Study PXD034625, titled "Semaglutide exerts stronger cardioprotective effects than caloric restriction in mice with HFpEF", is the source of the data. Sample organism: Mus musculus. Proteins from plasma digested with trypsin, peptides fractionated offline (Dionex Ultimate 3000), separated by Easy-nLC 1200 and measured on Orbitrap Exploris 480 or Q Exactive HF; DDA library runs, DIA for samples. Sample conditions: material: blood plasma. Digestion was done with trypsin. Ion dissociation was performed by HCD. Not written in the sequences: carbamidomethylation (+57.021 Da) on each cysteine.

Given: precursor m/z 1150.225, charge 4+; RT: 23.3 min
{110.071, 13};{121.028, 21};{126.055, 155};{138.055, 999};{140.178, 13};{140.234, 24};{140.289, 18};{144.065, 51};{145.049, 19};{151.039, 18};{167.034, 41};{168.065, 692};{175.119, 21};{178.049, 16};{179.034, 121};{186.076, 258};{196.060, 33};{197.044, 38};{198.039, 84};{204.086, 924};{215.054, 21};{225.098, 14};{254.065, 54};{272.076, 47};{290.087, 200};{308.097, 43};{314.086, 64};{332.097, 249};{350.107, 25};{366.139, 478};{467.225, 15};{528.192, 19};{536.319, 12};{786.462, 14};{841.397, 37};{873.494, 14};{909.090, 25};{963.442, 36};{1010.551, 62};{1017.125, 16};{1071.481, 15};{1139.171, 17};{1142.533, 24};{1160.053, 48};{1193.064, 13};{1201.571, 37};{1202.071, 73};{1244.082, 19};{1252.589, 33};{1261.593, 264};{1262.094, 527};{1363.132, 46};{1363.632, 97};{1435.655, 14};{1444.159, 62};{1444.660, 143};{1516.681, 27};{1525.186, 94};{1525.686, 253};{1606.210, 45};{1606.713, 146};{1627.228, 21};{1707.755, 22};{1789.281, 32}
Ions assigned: {"y1 +R": 175.119, "y4 +FTL": 536.319, "y6 +HL": 786.462, "y7 +S": 873.494, "y8 +H": 1010.551, "b2 +HS": 225.098, "b4 +IE": 467.225, "ox HexNAc fragment": 138.055, "ox HexNAc fragment": 144.065, "ox HexNAc-2H2O": 168.065, "ox HexNAc-H2O": 186.076, "ox HexNAc": 204.086, "ox NeuGc-H2O": 290.087, "ox NeuGc": 308.097, "ox HexHexNAc": 366.139, "ox Hex2HexNAc": 528.192, "Y1^3+": 841.397, "Y2^3+": 909.090, "Y4^3+": 1017.125, "Y0^2+": 1160.053, "Y1^2+": 1261.593, "Y2^2+": 1363.132, "Y3^2+": 1444.159, "Y4^2+": 1525.186, "Y5^2+": 1606.210, "H immonium": 110.071, "Y1^2+ isotope": 1262.094, "Y2^2+ isotope": 1363.632, "Y3^2+ isotope": 1444.660, "Y4^2+ isotope": 1525.686, "Y5^2+ isotope": 1606.713}
Proposed peptides:
1. HSIEHFNN[Glycan:HexNAc5Hex4NeuGc2]NTDHSHLFTLR at M+1 - fairly confident, 90%
Modifications: an N-glycan of composition HexNAc5Hex4NeuGc2 on N8
Theoretical neutral mass: 4595.8829 Da
Intensity explained: 80%
Bonds covered: 7 of 18
Measured neutral mass: 4596.871 Da (M+1 peak)
Stretches of unproven order: H1-S2, I3-E4, H5-D11, H14-L15, F16-L18